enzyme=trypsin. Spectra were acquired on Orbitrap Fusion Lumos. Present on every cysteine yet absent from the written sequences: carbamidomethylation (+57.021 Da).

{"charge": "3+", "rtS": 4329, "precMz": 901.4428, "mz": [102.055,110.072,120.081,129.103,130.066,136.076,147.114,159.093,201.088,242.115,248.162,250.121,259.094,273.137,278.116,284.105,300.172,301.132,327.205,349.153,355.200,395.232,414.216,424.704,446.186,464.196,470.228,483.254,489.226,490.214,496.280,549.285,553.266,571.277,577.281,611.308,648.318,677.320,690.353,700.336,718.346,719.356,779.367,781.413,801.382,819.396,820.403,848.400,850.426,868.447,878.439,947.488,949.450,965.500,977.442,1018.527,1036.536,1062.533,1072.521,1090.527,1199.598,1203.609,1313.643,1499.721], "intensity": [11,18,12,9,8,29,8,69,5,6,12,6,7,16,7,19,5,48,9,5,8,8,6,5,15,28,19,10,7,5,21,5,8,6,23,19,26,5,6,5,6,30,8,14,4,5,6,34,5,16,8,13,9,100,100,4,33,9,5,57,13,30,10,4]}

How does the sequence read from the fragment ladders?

The uncharged mass of the precursor at m/z 901.4428 (3+) is 2701.307 Da.

Stepping through the y ions from the C-terminus, beginning from water plus a proton (19.018):
y1 147.114: +128.096 = K
y2 248.162: +101.048 = T
y3 395.232: +147.070 = F
y4 496.280: +101.048 = T
y5 611.308: +115.028 = D
y7 781.413: +170.105 = a gap that fits A + V, or G + L/I (order open)
y8 868.447: +87.034 = S
y9 965.500: +97.053 = P
y10 1036.536: +71.036 = A
y11 1199.598: +163.062 = Y
y12 1313.643: +114.045 = N
y13 1499.721: +186.078 = W
Intact peptide (MH+) less the final y ion: 1202.59 = an unread stretch

Here is the b series, read from the N-terminus and starting from a proton (1.007):
b2 301.132: +300.125 = a gap that fits H + Y, or N + W (order open)
b3 464.196: +163.064 = Y
b4 577.281: +113.085 = L/I
b5 648.318: +71.037 = A
b6 719.356: +71.038 = A
b7 848.400: +129.044 = E
b8 977.442: +129.042 = E
b9 1090.527: +113.085 = L/I
b10 1203.609: +113.082 = L/I

Partial sequence: [gap 300.125]YLAAEELLWNYAPS[gap 170.105]DTFTK. I and L are not distinguished.

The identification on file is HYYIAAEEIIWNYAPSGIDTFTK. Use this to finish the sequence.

- HY: calculated 300.122, observed 300.125
- GI: calculated 170.106, observed 170.105
Calculated mass 2701.306 Da; observed 2701.307 Da.

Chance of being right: 99%
Interpreted peaks:
m/z 102.055: E immonium
m/z 110.072: H immonium
m/z 120.081: F immonium
m/z 129.103: y1-18
m/z 136.076: Y immonium
m/z 147.114: y1
m/z 159.093: W immonium
m/z 201.088: int(AE)
m/z 242.115: int(PSG)
m/z 248.162: y2
m/z 250.121: int(NY-28)
m/z 259.094: int(EE)
m/z 273.137: a2
m/z 278.116: int(NY)
m/z 300.172: int(IW)
m/z 301.132: b2
m/z 349.153: int(NYA)
m/z 355.200: int(PSGI)
m/z 395.232: y3
m/z 414.216: int(IWN)
m/z 424.704: b7(2+)
m/z 446.186: b3-18
m/z 464.196: b3
m/z 470.228: int(PSGID)
m/z 483.254: y9(2+)
m/z 489.226: b8(2+)
m/z 496.280: y4
m/z 549.285: a4
m/z 571.277: int(PSGIDT)
m/z 577.281: b4
m/z 611.308: y5
m/z 648.318: b5
m/z 719.356: b6
m/z 781.413: y7
m/z 820.403: a7
m/z 848.400: b7
m/z 868.447: y8
m/z 947.488: y9-18
m/z 949.450: a8
m/z 965.500: y9
m/z 977.442: b8
m/z 1018.527: y10-18
m/z 1036.536: y10
m/z 1062.533: a9
m/z 1072.521: b9-18
m/z 1090.527: b9
m/z 1199.598: y11
m/z 1203.609: b10
m/z 1313.643: y12
m/z 1499.721: y13